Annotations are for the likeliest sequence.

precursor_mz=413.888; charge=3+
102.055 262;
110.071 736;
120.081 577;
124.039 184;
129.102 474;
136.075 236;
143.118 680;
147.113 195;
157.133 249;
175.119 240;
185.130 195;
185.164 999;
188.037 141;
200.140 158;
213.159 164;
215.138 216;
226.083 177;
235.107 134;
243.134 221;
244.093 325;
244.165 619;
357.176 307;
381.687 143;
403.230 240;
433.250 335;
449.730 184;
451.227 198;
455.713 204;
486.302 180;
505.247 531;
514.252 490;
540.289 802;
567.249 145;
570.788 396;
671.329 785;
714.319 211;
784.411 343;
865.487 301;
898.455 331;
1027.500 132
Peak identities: 403.230 = y3, 540.289 = y4, 671.329 = y5, 784.411 = y6, 898.455 = y7, 449.730 = y7^2, 1027.500 = y8, 514.252 = y8^2, 570.788 = y9^2, 213.159 = b2, 505.247 = y8-H2O^2, 185.164 = a2, 215.138 = internal IE-CO, 226.083 = internal EN-H2O, 243.134 = internal IE, 244.093 = internal EN, 357.176 = internal IEN, 102.055 = immonium E, 110.071 = immonium H
Proposed peptide: VIENLMHREV, probability 0.99
Mods: none
Elemental formula: C53H90N16O16S
Monoisotopic mass: 1238.6441 Da
Intensity explained: 57%
Bonds covered: 7 of 9
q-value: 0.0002
Neutral mass: 1238.642 Da
Order not shown by the fragments: R8-V10

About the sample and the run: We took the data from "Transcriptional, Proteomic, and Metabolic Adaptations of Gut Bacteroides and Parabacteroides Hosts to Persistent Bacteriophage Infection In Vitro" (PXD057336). Cleaved with trypsin. The spectra come from Orbitrap Exploris 480, and fragmentation was by HCD.